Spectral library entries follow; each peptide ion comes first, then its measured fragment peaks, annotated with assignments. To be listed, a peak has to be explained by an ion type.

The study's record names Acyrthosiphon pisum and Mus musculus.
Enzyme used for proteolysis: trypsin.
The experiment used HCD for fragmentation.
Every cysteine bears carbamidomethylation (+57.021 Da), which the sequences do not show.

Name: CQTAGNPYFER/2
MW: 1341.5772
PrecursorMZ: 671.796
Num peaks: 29
112.087 4 imm R-NH3
133.043 44 a1
158.092 5 y1-NH3
175.119 35 y1
233.129 6 int PY-CO
261.123 6 int PY
271.086 7 b2-H2O
272.070 13 b2-NH3
289.097 30 b2
304.162 6 y2
372.134 12 b3-H2O
373.118 6 b3-NH3
390.144 14 b3
408.192 4 int PYF
434.203 7 y3-NH3
451.230 11 y3
537.234 5 int PYFE
582.775 4 y10-H2O^2+
614.293 6 y4
694.319 14 y5-NH3
711.346 73 y5
808.362 6 y6-NH3
825.388 15 y6
882.410 66 y7
953.447 61 y8
1036.485 6 y9-H2O
1054.495 100 y9
1165.528 13 y10-NH3
1182.554 5 y10
Reliability: almost certain

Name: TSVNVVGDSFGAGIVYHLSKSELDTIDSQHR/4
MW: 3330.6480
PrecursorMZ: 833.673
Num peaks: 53
110.071 38 imm H
120.081 71 imm F
159.113 12 int SV-CO
161.092 34 a2
169.097 15 int SV-H2O
171.076 24 b2-H2O
175.119 43 y1
186.124 81 int VN-CO
187.108 12 int SV
189.087 55 b2
214.119 100 int VN
251.150 14 int HL
260.088 23 int GDS
270.145 55 b3-H2O
272.124 15 int VGD
288.155 11 b3
301.129 15 int YH
301.151 17 int SVN
312.178 11 y2
313.187 29 int VNV
384.188 16 b4-H2O
385.172 12 b4-NH3
400.198 16 int VYH
402.198 49 b4
414.215 11 int YHL
473.272 16 a5
483.257 19 b5-H2O
484.239 17 b5-NH3
501.268 40 b5
527.269 98 y4
642.296 58 y5
755.380 30 y6
758.372 14 y13^2+
814.916 14 y14^2+
856.428 82 y7
883.445 40 y15^2+
964.977 42 y16^2+
971.455 59 y8
1014.512 40 y17^2+
1071.054 12 y18^2+
1084.539 38 y9
1099.565 50 y19^2+
1135.083 21 y20^2+
1163.594 74 y21^2+
1213.581 20 y10
1237.128 19 y22^2+
1237.629 32 y22^2+ M+1
1280.644 16 y23^2+
1300.614 55 y11
1366.668 21 y25^2+
1428.709 19 y12
1515.740 47 y13
1628.824 22 y14
Reliability: almost certain

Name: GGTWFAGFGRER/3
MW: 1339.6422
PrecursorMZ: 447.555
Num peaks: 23
112.087 6 imm R-NH3
115.050 5 b2
120.081 64 imm F
129.066 6 int AG
159.092 51 imm W
175.119 23 y1
191.118 15 int FA-CO
216.098 4 b3
219.113 7 int FA
332.680 4 y5^2+
361.191 16 y6^2+
396.709 45 y7^2+
470.243 100 y8^2+
500.258 14 y4-NH3
554.770 5 y9-NH3^2+
563.283 27 y9^2+
647.327 6 y5-NH3
704.347 30 y6-NH3
721.374 9 y6
775.384 23 y7-NH3
792.411 10 y7
922.454 7 y8-NH3
939.479 4 y8
Reliability: almost certain

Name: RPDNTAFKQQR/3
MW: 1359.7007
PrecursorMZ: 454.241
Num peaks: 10
112.087 12 imm R-NH3
120.081 21 imm F
158.092 14 y1-NH3
175.119 100 y1
369.188 7 b3
431.237 10 y3
483.230 6 b4
559.330 12 y4
584.279 7 b5
706.397 12 y5
Reliability: almost certain